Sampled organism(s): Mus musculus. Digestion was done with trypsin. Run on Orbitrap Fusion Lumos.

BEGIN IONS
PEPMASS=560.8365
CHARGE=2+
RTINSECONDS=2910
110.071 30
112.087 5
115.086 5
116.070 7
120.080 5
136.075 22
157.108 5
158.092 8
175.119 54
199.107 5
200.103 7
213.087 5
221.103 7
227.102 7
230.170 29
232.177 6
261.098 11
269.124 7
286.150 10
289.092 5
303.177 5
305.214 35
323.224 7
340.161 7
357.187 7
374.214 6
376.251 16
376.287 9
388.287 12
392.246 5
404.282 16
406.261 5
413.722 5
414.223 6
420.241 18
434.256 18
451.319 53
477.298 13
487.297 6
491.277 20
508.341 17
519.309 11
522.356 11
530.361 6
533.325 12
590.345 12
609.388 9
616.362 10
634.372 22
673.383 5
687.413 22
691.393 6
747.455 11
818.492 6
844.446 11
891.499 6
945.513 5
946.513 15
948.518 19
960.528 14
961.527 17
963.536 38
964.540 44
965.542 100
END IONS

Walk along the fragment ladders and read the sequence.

Neutral precursor mass: 1119.658 Da, from m/z 560.8365 at charge 2+.

With water plus a proton (19.018) as the starting point, the y ladder from the C-terminus reads:
y1 175.119: +156.101 = R
y2 303.177: +128.058 = Q
y3 374.214: +71.037 = A
y4 487.297: +113.083 = L/I
y6 687.413: +200.116 = a gap, perhaps L/I + S, or T + V
Gap between the last y ion and the whole peptide (MH+): 433.25 = E with the terminal +304.21

With a proton (1.007) as the starting point, the b ladder from the N-terminus reads:
b1 434.256: +433.249 = E with the terminal +304.21
b2 533.325: +99.069 = V
b3 634.372: +101.047 = T
b4 747.455: +113.083 = L/I
b5 818.492: +71.037 = A
From the last b ion to the whole peptide (MH+, less water): 284.16 = a gap, perhaps Q + R

Record: peptide (+304.21)-EVTLAQR, matched; mass 1119.657 Da, calculated. These steps cannot tell L from I.

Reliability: very strong
Annotation: 112.087 [imm(R-NH3)], 157.108 [y1-H2O], 158.092 [y1-NH3], 175.119 [y1], 286.150 [y2-NH3], 303.177 [y2], 305.214 [whole tag], 357.187 [y3-NH3], 374.214 [y3], 406.261 [a1], 434.256 [b1], 487.297 [y4], 533.325 [b2], 616.362 [b3-H2O], 634.372 [b3], 687.413 [y6], 747.455 [b4], 818.492 [b5]